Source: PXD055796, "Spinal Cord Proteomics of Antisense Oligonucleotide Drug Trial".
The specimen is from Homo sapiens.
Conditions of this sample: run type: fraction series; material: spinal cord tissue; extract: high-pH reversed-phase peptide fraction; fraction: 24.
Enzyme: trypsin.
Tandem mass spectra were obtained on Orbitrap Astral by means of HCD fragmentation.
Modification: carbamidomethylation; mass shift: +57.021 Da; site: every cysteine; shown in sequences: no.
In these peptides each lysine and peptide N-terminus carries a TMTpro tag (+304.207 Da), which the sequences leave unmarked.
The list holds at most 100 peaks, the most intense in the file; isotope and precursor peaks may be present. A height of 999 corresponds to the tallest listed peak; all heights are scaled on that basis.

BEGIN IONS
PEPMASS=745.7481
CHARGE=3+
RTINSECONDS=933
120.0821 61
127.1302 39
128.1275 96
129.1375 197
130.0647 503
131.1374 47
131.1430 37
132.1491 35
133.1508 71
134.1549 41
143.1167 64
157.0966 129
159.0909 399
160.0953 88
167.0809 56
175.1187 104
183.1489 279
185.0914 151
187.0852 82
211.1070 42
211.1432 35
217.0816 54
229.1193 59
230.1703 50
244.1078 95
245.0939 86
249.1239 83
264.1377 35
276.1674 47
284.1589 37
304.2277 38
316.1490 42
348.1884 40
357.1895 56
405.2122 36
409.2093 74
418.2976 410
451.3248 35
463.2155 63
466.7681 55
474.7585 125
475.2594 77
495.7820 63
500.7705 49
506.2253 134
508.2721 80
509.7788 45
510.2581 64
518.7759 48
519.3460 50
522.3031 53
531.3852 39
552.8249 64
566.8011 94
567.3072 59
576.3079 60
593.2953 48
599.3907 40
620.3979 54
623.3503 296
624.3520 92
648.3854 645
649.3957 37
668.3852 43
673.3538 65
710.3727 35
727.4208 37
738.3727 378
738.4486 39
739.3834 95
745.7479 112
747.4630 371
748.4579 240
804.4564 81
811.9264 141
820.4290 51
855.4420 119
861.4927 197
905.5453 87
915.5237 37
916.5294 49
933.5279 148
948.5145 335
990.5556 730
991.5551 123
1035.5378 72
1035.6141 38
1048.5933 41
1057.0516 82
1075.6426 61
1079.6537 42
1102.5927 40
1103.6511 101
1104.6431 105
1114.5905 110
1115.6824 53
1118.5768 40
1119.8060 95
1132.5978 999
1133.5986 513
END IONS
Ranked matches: {"ITEVWGIPSPIDTVFTR": "high, 99%"}
Mods: only the fixed ones | Molecular formula: C98[13C]7H164N22[15N]2O29 | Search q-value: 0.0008 | Protein match: Proteoglycan 4 (PRG4, Q92954) | Location: 1185-1201 | Organism: Homo sapiens
What each peak is: 175.1187 is y1; 276.1674 is y2; 522.3031 is y4; 623.3503 is y5; 738.3727 is y6; 948.5145 is y8; 474.7585 is y8^2; 1035.5378 is y9; 1132.5978 is y10; 566.8011 is y10^2; 418.2976 is b1; 519.3460 is b2; 648.3854 is b3; 747.4630 is b4; 933.5279 is b5; 990.5556 is b6; 1103.6511 is b7; 1114.5905 is y10-H2O; 915.5237 is b5-H2O; 620.3979 is a3; 905.5453 is a5; 1075.6426 is a7; 745.7479 is p^3; 157.0966 is int. PS-CO; 167.0809 is int. PS-H2O; 183.1489 is int. IP-CO; 185.0914 is int. PS; 211.1070 is int. EV-H2O; 211.1432 is int. IP; 217.0816 is int. DT; 229.1193 is int. EV; 244.1078 is int. WG; 249.1239 is int. FT; 316.1490 is int. DTV; 348.1884 is int. TVF; 357.1895 is int. WGI; 463.2155 is int. DTVF; 510.2581 is int. PSPID; 673.3538 is int. PIDTVF; 120.0821 is immonium F; 159.0909 is immonium W; 127.1302 is reporter; 128.1275 is reporter; 129.1375 is reporter; 131.1374 is reporter; 131.1430 is reporter; 132.1491 is reporter; 133.1508 is reporter; 134.1549 is reporter; 160.0953 is immonium W 13C; 475.2594 is y8^2 13C; 567.3072 is y10^2 13C; 624.3520 is y5 13C; 991.5551 is b6 13C; 1133.5986 is y10 13C